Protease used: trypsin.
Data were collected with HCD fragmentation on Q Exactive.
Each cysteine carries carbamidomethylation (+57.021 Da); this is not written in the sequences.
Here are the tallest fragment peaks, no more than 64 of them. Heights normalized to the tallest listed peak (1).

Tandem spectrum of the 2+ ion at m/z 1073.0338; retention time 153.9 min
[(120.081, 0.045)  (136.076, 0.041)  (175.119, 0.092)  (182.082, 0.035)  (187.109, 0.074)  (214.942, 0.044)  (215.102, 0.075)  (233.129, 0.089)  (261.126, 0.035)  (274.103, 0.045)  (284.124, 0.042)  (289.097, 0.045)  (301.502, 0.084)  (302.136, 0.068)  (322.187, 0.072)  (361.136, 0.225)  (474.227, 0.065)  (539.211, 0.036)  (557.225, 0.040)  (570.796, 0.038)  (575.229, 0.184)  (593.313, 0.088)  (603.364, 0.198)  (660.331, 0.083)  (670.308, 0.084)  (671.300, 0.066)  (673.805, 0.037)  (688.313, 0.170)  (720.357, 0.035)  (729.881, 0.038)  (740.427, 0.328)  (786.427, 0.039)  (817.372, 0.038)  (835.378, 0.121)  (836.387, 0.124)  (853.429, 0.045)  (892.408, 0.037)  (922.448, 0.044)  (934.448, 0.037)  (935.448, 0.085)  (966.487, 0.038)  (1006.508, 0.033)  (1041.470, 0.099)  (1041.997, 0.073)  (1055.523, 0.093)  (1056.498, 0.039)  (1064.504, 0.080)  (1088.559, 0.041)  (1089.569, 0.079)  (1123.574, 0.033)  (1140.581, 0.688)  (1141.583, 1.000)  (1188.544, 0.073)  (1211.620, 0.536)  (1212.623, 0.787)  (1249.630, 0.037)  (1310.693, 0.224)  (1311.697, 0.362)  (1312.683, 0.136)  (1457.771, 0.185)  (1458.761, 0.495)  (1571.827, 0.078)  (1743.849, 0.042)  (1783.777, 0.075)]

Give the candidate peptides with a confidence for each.
DVSTGDIFVAPSTDHPALFR - confident, 99%

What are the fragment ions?
120.081 immonium F; 175.119 y1; 187.109 a2; 215.102 b2; 274.103 internal-TGD; 284.124 b3-18; 302.136 b3; 322.187 y2; 361.136 internal-STGD; 557.225 b6-18; 570.796 y10^2+; 575.229 b6; 603.364 y5; 670.308 b7-18; 688.313 b7; 740.427 y6; 817.372 b8-18; 835.378 b8; 836.387 b8 iso1; 934.448 b9; 1006.508 y19-18^2+; 1064.504 precursor-17^2+; 1123.574 y10-17; 1140.581 y10; 1211.620 y11; 1212.623 y11 iso1; 1310.693 y12; 1457.771 y13

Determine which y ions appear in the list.
y1, y2, y5, y6, y10, y11, y12 and y13.

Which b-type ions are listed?
b2, b3, b6, b7, b8 and b9.

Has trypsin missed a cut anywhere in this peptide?
None.